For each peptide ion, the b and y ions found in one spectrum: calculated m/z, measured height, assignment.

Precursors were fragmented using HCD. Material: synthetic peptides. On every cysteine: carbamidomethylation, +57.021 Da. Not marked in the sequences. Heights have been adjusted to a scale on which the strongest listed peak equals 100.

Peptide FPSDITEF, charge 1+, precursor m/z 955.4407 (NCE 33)
mz[245.128]=22 b2
mz[332.160]=8 b3
mz[447.187]=100 b4
mz[560.271]=23 b5
mz[661.319]=5 b6
mz[790.362]=15 b7
mz[808.372]=15 y7

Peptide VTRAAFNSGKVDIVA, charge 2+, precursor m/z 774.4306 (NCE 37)
mz[189.123]=8 y2
mz[201.123]=37 b2
mz[357.224]=8 b3
mz[428.262]=7 b4
mz[499.299]=7 b5
mz[516.783]=10 b10^2
mz[566.317]=44 b11^2
mz[623.831]=100 b12^2
mz[646.367]=17 b6
mz[680.373]=7 b13^2
mz[760.410]=34 b7
mz[847.442]=22 b8
mz[904.464]=74 b9
mz[1032.558]=33 b10
mz[1246.654]=14 b12

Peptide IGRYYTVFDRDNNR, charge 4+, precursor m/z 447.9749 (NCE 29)
mz[175.119]=2 y1
mz[327.214]=1 b3
mz[337.670]=9 y5^2
mz[395.184]=6 y6^2
mz[403.205]=4 y3
mz[468.718]=49 y7^2
mz[490.277]=1 b4
mz[518.252]=26 y8^2
mz[540.262]=4 y12^3
mz[559.269]=100 y13^3
mz[568.776]=19 y9^2
mz[650.307]=2 y10^2
mz[653.341]=3 b5
mz[731.839]=2 y11^2
mz[754.388]=4 b6

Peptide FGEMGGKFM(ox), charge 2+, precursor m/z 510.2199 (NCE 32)
mz[166.053]=39 y1
mz[205.097]=87 b2
mz[278.133]=2 y5^2
mz[313.122]=31 y2
mz[334.140]=74 b3
mz[343.654]=3 y6^2
mz[441.217]=15 y3
mz[465.180]=3 b4
mz[498.238]=21 y4
mz[555.260]=100 y5
mz[686.300]=51 y6
mz[707.318]=15 b7
mz[815.343]=9 y7
mz[872.364]=33 y8

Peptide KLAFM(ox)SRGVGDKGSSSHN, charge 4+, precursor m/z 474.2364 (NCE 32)
mz[133.061]=38 y1
mz[242.186]=9 b2
mz[266.112]=4 y5^2
mz[270.120]=18 y2
mz[313.223]=2 b3
mz[357.152]=9 y3
mz[358.670]=22 y7^2
mz[425.734]=4 b7^2
mz[444.184]=18 y4
mz[444.694]=7 y9^2
mz[455.243]=4 b13^3
mz[478.885]=2 y14^3
mz[503.779]=4 b9^2
mz[522.739]=2 y11^2
mz[527.907]=20 y15^3
mz[531.216]=16 y5
mz[532.289]=4 b10^2
mz[551.586]=100 y16^3
mz[588.237]=56 y6
mz[589.281]=49 y17^3
mz[589.803]=31 b11^2
mz[644.305]=9 y13^2
mz[653.850]=7 b12^2
mz[716.332]=7 y7
mz[717.823]=11 y14^2
mz[791.357]=13 y15^2
mz[826.876]=11 y16^2

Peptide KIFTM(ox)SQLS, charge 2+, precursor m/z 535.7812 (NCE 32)
mz[106.050]=27 y1
mz[219.134]=42 y2
mz[242.186]=11 b2
mz[319.173]=18 b5^2
mz[347.193]=1 y3
mz[362.689]=16 b6^2
mz[389.255]=25 b3
mz[426.718]=4 b7^2
mz[483.260]=4 b8^2
mz[490.302]=14 b4
mz[637.338]=37 b5
mz[724.370]=24 b6
mz[852.428]=100 b7
mz[965.512]=10 b8

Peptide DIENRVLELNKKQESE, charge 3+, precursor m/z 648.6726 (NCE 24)
mz[229.118]=33 b2
mz[235.092]=33 y2
mz[488.259]=67 y8^2
mz[855.463]=33 b14^2
mz[858.450]=100 y14^2
mz[969.500]=67 b8

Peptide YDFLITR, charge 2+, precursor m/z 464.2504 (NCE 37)
mz[175.119]=43 y1
mz[276.167]=24 y2
mz[279.098]=40 b2
mz[389.251]=65 y3
mz[426.166]=4 b3
mz[502.335]=57 y4
mz[649.403]=100 y5
mz[764.430]=59 y6

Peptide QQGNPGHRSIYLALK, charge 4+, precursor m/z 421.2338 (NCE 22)
mz[147.113]=13 y1
mz[222.663]=3 y4^2
mz[257.124]=3 b2
mz[260.197]=5 y2
mz[304.194]=2 y5^2
mz[331.234]=18 y3
mz[367.557]=3 y9^3
mz[413.539]=3 b11^3
mz[418.915]=100 y11^3
mz[428.189]=11 b4
mz[444.318]=15 y4
mz[456.930]=5 y12^3
mz[474.913]=3 b13^3
mz[475.937]=68 y13^3
mz[482.303]=5 y8^2
mz[518.623]=5 y14^3
mz[538.273]=2 b10^2
mz[550.832]=44 y9^2
mz[579.343]=18 y10^2
mz[607.381]=6 y5
mz[619.805]=6 b11^2
mz[627.870]=40 y11^2
mz[676.347]=3 b12^2
mz[711.865]=3 b13^2

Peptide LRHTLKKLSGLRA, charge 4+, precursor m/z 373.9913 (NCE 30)
mz[204.129]=13 b3^2
mz[246.156]=9 y2
mz[252.150]=6 y5^2
mz[254.653]=8 b4^2
mz[270.192]=19 b2
mz[293.196]=7 b7^3
mz[330.891]=11 b8^3
mz[359.240]=17 y3
mz[359.901]=4 b9^3
mz[362.905]=5 y10^3
mz[372.740]=8 y7^2
mz[375.243]=4 b6^2
mz[407.251]=28 b3
mz[408.591]=2 y11^3
mz[416.262]=60 y4
mz[436.787]=20 y8^2
mz[439.290]=11 b7^2
mz[460.625]=8 y12^3
mz[493.329]=8 y9^2
mz[495.832]=4 b8^2
mz[503.294]=100 y5
mz[508.299]=8 b4
mz[543.853]=5 y10^2
mz[616.378]=29 y6
mz[621.383]=8 b5
mz[744.473]=18 y7
mz[749.478]=11 b6
mz[872.568]=2 y8

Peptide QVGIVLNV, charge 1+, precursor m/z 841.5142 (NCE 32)
mz[228.134]=81 b2
mz[232.129]=36 y2
mz[285.156]=81 b3
mz[345.213]=15 y3
mz[398.240]=100 b4
mz[497.308]=65 b5
mz[610.392]=19 b6
mz[724.435]=12 b7